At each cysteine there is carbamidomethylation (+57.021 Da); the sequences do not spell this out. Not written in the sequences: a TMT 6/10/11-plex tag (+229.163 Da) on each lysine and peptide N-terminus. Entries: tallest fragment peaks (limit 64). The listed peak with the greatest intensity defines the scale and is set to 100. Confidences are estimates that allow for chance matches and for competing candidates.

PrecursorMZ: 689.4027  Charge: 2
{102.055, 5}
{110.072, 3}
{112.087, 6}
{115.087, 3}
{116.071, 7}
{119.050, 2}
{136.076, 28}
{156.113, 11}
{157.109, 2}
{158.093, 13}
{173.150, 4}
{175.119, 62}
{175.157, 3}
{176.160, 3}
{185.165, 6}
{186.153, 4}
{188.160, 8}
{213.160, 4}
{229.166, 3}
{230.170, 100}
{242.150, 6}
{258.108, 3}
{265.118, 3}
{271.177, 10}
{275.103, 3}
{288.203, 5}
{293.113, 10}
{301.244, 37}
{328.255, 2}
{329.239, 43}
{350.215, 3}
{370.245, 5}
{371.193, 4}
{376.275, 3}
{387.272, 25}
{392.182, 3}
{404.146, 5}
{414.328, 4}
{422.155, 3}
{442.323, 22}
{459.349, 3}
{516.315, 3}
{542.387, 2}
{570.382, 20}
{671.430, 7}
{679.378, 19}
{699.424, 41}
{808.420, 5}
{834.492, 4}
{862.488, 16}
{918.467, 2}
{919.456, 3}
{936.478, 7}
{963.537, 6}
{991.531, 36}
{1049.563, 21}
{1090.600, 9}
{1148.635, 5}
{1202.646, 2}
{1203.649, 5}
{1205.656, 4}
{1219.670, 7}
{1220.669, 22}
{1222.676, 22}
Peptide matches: {"VLQEYEVLR": 0.99}
Modifications: only the fixed ones
Monoisotopic mass: 1376.7867 Da
Mass error: +3.0 ppm
Cleavages seen: 8 of 8
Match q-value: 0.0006
From protein: Striated muscle-specific serine/threonine-protein kinase (Speg, Q62407)
Protein's organism: Mus musculus
Residues the ladder does not order: none
Fragment ions: [(230.170, "cleaved tag"), (175.119, "y1"), (329.239, "b1"), (699.424, "b4"), (301.244, "a1"), (991.531, "b6"), (136.076, "imm Y"), (387.272, "y3"), (442.323, "b2"), (1049.563, "y8"), (570.382, "b3"), (679.378, "y5"), (862.488, "b5"), (158.093, "y1-NH3"), (271.177, "y2-NH3"), (293.113, "int EY"), (1090.600, "b7"), (936.478, "y7"), (671.430, "a4"), (963.537, "a6"), (185.165, "int VL-CO"), (242.150, "int LQ"), (112.087, "imm R-NH3"), (288.203, "y2"), (102.055, "imm E"), (370.245, "y3-NH3"), (404.146, "int EYE-H2O"), (808.420, "y6"), (834.492, "a5"), (213.160, "int VL"), (371.193, "int LQE"), (414.328, "a2"), (919.456, "y7-NH3"), (422.155, "int EYE"), (392.182, "int YEV"), (275.103, "int EY-H2O"), (258.108, "int QE"), (516.315, "y4"), (265.118, "int EY-CO"), (918.467, "y7-H2O"), (542.387, "a3"), (157.109, "y1-H2O")]

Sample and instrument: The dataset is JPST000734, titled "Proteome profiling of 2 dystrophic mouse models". Sample: Mus musculus. Experimental condition: strain: C57BL/6 background; material: tibialis anterior muscle; health: mixed: healthy and Duchenne muscular dystrophy models; time: 16 weeks of age; multiplexed genotypes: wild type, mdx, mdx52 (3 mice each); fraction: IEF fraction 53. Cleavage enzyme: trypsin. The spectra come from Q Exactive, and fragmentation was by HCD.